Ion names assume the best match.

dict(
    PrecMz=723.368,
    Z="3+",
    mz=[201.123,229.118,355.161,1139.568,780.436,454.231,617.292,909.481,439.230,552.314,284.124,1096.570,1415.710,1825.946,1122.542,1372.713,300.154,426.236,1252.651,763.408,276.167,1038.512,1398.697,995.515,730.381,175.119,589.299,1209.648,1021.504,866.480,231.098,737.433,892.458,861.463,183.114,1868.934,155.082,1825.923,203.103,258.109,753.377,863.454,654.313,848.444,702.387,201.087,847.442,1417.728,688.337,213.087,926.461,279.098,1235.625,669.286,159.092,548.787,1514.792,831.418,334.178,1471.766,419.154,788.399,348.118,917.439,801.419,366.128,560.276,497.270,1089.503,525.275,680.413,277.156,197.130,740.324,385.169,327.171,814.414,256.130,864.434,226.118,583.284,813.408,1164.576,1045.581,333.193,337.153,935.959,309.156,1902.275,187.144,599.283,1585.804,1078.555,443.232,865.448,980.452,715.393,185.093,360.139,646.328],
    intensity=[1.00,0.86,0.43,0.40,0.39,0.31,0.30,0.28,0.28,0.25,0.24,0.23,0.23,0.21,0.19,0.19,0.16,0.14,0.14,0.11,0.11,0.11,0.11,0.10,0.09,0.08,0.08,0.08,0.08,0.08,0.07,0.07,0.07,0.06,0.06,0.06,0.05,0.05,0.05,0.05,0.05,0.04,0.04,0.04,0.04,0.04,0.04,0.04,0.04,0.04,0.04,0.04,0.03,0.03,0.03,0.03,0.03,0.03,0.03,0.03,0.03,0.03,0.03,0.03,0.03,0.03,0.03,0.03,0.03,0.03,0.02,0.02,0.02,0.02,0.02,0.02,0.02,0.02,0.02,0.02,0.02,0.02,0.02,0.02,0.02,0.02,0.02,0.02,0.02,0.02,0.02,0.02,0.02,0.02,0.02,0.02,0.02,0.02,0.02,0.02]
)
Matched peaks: no ion series assigned
Ranked matches: no reliable match

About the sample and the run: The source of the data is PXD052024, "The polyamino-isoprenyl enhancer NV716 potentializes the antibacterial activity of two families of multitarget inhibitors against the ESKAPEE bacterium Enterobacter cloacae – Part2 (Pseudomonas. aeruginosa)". The sample analysed here came from Pseudomonas aeruginosa BWHPSA046. Experimental condition: strain: PAO1; material: total cell lysate; extract: streptavidin enrichment of desthiobiotin-clicked proteins. The proteins had been digested by trypsin. Instrument for these spectra: Q Exactive Plus. Fragment m/z values are singly charged equivalents where a charge could be assigned, and as recorded otherwise.